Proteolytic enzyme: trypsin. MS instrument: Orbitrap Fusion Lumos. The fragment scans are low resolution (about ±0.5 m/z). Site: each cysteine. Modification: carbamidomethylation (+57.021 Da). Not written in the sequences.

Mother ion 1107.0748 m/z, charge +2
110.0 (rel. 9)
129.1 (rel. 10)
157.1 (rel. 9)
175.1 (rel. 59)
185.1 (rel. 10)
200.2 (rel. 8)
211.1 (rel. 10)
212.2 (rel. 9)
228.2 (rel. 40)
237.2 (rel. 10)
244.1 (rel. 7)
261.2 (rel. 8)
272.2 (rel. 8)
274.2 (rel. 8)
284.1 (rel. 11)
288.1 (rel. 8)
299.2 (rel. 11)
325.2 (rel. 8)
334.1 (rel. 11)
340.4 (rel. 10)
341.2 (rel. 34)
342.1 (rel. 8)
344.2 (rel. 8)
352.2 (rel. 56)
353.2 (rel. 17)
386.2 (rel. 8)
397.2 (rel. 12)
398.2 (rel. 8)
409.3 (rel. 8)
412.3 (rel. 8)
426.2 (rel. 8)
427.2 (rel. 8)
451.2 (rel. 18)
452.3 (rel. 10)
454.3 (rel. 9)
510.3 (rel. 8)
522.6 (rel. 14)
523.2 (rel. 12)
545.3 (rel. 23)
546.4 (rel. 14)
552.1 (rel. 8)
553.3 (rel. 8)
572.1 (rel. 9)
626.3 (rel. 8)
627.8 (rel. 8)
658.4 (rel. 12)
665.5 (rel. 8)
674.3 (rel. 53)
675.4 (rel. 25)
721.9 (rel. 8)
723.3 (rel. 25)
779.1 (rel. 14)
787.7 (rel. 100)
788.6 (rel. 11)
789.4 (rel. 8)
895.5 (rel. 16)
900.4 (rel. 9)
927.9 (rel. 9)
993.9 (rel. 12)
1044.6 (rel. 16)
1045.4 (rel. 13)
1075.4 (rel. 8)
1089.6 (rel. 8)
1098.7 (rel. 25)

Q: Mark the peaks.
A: y1 175.1, y4 545.3, y5 674.3, y6 789.4, y8 1044.6, y13 2+ 787.7, b2 228.2, b3 341.2, b4 454.3, y1-H2O 157.1, b2-NH3 211.1, a2 200.2, a4 426.2, y5 M+1 675.4, y8 M+1 1045.4

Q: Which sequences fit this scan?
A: LNLLADETLADRVDEIQER
Reliability: very high

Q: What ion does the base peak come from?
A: It is y13 2+ at m/z 787.7: the last 13 residues (ETLADRVDEIQER), charge 2+.

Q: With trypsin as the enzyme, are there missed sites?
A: Cleavage was missed after R12, for a total of 1.